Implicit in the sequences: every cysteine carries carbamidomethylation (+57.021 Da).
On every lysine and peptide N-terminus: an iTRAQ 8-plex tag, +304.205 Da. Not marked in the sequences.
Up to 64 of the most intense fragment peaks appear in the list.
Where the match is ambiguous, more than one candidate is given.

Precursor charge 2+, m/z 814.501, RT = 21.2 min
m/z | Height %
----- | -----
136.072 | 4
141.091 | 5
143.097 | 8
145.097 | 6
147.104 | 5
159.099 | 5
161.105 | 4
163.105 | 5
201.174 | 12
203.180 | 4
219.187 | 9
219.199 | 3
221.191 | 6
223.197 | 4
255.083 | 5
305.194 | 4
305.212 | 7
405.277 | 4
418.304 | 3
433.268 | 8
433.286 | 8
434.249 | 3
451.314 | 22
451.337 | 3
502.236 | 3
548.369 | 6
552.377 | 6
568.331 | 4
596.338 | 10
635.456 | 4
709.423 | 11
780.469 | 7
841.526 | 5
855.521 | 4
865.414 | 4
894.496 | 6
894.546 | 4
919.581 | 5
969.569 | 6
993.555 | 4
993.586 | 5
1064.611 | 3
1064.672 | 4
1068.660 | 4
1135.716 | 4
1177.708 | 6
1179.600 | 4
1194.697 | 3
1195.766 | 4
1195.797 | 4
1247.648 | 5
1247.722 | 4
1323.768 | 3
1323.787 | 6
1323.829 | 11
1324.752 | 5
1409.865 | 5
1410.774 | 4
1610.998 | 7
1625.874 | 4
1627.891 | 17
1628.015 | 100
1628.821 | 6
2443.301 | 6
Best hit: QYLANVALK
Conf.: confident
Mods: only the fixed ones
Chemical formula: C61[13C]14H126N18[15N]2O19
Calculated monoisotopic mass: 1626.9919 Da
Cleavages seen: 8 of 8
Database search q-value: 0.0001
Order not shown by the fragments: none
Peak labels: 305.212 is whole tag, 405.277 is a1, 433.268 is b1, 451.314 is y1, 568.331 is a2, 596.338 is b2, 709.423 is b3, 780.469 is b4, 894.496 is b5, 919.581 is y6, 993.555 is b6, 1064.611 is b7, 1177.708 is b8

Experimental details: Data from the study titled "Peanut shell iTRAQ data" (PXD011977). Species sampled: Arachis hypogaea. The sample: run type: fraction series; material: shell; extract: high-pH reversed-phase peptide fraction; itraq channels: mixed treatment conditions. Protease used: trypsin. Instrument = TripleTOF 5600.